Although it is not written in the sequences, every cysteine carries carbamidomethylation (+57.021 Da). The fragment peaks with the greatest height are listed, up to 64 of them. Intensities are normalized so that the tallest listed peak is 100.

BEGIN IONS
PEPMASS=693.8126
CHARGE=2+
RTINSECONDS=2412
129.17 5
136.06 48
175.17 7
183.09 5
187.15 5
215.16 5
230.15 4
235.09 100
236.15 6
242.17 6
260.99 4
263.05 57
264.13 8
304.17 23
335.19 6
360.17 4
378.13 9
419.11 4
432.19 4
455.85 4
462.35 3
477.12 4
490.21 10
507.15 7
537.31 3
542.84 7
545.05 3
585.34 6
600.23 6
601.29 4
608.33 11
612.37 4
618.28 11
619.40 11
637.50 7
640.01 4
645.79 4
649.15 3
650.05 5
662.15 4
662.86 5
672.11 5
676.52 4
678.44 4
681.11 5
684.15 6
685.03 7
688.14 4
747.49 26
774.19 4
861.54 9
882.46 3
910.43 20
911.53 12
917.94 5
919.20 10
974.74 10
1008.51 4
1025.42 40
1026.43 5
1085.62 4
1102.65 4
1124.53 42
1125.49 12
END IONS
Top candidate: YVVDYEQADER (almost certain, 99%)
Calculated monoisotopic mass: 1385.6099 Da; Matched intensity: 56%; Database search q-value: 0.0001; Measured neutral mass: 1385.611 Da; Residues the ladder does not order: Y1-V2
Fragment annotation: y1 = 175.17, y2 = 304.17, y3 = 419.11, y4 = 490.21, y5 = 618.28, y6 = 747.49, y7 = 910.43, y7++ = 455.85, y8 = 1025.42, y9 = 1124.53, b2 = 263.05, b4 = 477.12, y5-H2O = 600.23, a2 = 235.09, y7 M+1 = 911.53, y8 M+1 = 1026.43, y9 M+1 = 1125.49

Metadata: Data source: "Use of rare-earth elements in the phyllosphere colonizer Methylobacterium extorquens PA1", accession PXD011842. organism=Methylorubrum extorquens PA1. Experimental condition: strain: PA1; material: bacterial cells; setting: in planta (Arabidopsis thaliana phyllosphere). Digest: trypsin. Measured on Orbitrap Fusion (HCD). The fragment scans are low resolution (about ±0.5 m/z).